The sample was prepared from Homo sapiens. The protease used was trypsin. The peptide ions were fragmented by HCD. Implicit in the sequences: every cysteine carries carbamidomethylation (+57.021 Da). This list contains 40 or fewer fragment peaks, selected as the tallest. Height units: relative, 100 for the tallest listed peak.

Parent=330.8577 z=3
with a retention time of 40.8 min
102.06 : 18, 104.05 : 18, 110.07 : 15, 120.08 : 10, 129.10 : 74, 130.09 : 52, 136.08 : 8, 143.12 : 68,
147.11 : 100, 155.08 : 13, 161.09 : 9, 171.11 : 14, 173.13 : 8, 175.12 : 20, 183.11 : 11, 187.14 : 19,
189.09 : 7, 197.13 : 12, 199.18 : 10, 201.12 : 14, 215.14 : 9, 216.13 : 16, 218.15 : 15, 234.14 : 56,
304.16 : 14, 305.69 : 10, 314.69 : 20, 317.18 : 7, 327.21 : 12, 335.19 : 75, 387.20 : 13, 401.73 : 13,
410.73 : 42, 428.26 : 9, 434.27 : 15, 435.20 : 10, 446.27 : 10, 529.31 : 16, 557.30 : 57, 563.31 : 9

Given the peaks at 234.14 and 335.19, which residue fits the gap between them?
The gap is 101.05, which matches threonine (T), residue mass 101.05.

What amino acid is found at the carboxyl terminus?
Lysine (K).

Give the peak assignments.
y1 147.11 | y3 335.19 | y1-H2O 129.10 | a2 143.12 | b5 557.30 | y2 234.14 | y1-NH3 130.09 | y7^2+ 410.73 | immonium E 102.06 | a5 529.31 | y2-H2O 216.13 | b2 171.11 | VT internal 201.12 | RTE internal 387.20 | y7-H2O^2+ 401.73 | b3 327.21 | VT-H2O internal 183.11 | b4 428.26 | TS-CO internal 161.09 | VT-CO internal 173.13 | TS internal 189.09 | y3-H2O 317.18

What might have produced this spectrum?
GLRTEVTSK (0.99)